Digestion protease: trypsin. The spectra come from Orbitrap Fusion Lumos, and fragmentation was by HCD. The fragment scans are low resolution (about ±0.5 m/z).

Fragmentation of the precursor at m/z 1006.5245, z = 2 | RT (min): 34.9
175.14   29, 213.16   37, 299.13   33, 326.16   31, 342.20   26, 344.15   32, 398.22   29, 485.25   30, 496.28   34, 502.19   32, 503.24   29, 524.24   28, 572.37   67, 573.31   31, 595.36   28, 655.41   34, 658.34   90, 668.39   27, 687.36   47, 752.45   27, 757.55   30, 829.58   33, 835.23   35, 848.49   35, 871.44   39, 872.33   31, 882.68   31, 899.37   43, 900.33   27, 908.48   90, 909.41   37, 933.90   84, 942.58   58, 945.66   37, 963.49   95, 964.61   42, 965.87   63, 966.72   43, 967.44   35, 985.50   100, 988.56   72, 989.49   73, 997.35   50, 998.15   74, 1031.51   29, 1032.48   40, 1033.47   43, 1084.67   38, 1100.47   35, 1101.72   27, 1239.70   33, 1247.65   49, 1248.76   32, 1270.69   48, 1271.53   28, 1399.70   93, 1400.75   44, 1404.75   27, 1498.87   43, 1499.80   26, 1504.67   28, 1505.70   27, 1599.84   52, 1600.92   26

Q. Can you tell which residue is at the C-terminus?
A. Arginine, R.

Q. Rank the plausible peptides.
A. VLEATVEDAVNNVGVNVNR (prob. 0.99)

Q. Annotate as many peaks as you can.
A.
* 985.50 = y9
* 1399.70 = y13
* 658.34 = y6
* 1599.84 = y15
* 997.35 = p-H2O^2
* 1270.69 = y12
* 1400.75 = y13 iso1
* 1498.87 = y14
* 871.44 = y8
* 1084.67 = y10
* 213.16 = b2
* 496.28 = b5-H2O
* 502.19 = y4
* 757.55 = y7
* 175.14 = y1
* 595.36 = b6-H2O
* 1271.53 = y12 iso1
* 1499.80 = y14 iso1
* 1600.92 = y15 iso1
* 342.20 = b3

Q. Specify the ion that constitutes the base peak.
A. Ion: y9. m/z: 985.50. Corresponds to the last 9 residues (NNVGVNVNR), charge 1+.

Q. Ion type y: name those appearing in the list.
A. y1, y4, y6, y7, y8, y9, y10, y12, y13, y14 and y15.